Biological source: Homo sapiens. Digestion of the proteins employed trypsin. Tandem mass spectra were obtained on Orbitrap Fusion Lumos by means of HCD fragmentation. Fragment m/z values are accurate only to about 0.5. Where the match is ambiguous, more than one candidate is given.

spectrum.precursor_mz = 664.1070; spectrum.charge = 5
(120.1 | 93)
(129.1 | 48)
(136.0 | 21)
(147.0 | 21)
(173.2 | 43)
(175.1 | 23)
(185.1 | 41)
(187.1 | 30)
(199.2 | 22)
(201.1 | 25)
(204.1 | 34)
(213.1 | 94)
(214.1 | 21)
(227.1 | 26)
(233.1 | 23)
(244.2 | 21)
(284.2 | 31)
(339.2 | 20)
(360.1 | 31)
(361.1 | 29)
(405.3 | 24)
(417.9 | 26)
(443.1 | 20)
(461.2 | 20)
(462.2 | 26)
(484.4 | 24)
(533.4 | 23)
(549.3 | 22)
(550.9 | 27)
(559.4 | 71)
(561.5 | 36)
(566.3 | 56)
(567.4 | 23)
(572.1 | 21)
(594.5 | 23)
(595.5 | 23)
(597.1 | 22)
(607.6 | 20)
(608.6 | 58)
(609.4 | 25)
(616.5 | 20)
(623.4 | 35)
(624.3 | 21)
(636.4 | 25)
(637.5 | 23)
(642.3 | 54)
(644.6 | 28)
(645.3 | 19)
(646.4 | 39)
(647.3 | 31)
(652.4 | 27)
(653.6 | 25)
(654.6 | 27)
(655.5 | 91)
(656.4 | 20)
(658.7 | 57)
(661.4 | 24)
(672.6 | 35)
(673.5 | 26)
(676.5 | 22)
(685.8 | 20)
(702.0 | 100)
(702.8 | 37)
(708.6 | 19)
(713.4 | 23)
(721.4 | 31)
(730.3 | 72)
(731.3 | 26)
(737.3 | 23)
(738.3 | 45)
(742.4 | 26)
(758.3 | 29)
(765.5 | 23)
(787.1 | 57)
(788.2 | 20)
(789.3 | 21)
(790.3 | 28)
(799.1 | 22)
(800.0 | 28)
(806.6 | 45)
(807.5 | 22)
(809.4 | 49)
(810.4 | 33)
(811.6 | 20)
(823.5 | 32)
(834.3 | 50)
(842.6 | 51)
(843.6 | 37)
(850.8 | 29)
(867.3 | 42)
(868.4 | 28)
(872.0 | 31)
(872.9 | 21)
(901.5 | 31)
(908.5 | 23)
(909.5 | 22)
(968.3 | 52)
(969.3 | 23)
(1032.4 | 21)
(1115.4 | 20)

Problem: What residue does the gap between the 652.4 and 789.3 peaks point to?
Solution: The peaks are 136.9 apart, matching histidine (H) with residue mass 137.1.

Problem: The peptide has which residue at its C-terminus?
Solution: Lysine (K).

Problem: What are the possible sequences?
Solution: DHNCHNLPEGVADLTQIDVNVQDHFWDGK
Est. probability: 0.99
Other contenders: n/a

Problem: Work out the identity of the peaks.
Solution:
* 147.0 = y1+
* 204.1 = y2+
* 652.4 = y5+
* 789.3 = y6+
* 1032.4 = y8+
* 850.8 = y14++
* 901.5 = y15++
* 721.4 = b6+
* 834.3 = b7+
* 417.9 = b7++
* 559.4 = b10++
* 644.6 = b12++
* 702.0 = b13++
* 758.3 = b14++
* 129.1 = y1-H2O+
* 187.1 = y2-NH3+
* 339.2 = a3+
* 120.1 = immonium F

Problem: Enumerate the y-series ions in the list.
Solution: y1, y2, y5, y6, y8, y14 and y15.

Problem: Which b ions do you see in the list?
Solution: b6, b7, b10, b12, b13 and b14.